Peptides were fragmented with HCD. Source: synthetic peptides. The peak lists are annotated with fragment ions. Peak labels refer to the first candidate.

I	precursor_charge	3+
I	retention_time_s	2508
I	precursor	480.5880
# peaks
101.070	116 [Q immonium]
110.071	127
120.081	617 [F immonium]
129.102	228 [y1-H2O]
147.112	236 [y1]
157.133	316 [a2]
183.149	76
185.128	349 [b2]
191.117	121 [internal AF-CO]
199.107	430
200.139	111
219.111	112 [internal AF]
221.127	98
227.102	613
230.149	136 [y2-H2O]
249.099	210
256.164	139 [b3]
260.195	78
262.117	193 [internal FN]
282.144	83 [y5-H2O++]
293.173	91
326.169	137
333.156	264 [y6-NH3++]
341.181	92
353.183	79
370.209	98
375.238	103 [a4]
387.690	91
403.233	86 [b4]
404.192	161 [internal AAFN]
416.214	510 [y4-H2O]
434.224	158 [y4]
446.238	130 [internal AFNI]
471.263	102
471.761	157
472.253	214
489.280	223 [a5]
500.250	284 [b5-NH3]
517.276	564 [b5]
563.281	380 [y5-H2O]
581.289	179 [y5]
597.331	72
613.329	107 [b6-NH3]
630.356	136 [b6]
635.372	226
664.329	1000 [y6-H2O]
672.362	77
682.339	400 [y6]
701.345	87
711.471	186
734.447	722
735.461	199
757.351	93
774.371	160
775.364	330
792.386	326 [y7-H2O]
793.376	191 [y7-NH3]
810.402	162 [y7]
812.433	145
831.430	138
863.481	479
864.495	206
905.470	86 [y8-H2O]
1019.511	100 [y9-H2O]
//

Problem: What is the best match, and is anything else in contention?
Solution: IAAFNIQTFGETK
Conf.: very high
Next best: none

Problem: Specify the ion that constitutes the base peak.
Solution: The peak at m/z 664.329 is assigned to y6-H2O, which represents the last 6 residues (TFGETK), charge 1+ after loss of water.

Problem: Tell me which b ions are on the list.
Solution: b2, b3, b4, b5 and b6.

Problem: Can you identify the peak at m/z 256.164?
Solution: m/z 256.164 = b3; the first 3 residues (IAA), charge 1+.

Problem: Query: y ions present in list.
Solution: y1, y4, y5, y6 and y7.